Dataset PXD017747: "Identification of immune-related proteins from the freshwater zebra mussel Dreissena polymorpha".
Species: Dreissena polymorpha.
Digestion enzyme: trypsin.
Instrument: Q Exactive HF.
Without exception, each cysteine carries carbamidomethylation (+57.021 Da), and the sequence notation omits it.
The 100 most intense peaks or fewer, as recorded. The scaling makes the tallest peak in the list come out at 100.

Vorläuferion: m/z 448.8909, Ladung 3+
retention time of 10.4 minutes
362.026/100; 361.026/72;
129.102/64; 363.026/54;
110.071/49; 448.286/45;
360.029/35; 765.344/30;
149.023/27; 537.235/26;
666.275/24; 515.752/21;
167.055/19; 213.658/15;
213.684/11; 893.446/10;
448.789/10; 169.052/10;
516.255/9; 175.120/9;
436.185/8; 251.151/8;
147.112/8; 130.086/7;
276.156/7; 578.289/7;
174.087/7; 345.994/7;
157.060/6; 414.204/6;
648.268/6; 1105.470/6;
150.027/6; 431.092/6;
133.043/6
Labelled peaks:
147.112 y1+ +K
276.156 y2+ +E
436.185 y3+ +C
537.235 y4+ +T
666.275 y5+ +E
765.344 y6+ +V
893.446 y7+ +K
515.752 y8++ +H
129.102 y1-H2O+
130.086 y1-NH3+
648.268 y5-H2O+
174.087 a2+
110.071 H immonium
133.043 C(cam) immonium
516.255 y8++ isotope
Sequence: NSLHKVETCEK (99%)
Formula: C55H93N17O20S; Calculated monoisotopic mass: 1343.6503 Da; Error: +0.4 ppm; Bond coverage: 8 of 10; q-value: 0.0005; Taxon: Dreissena polymorpha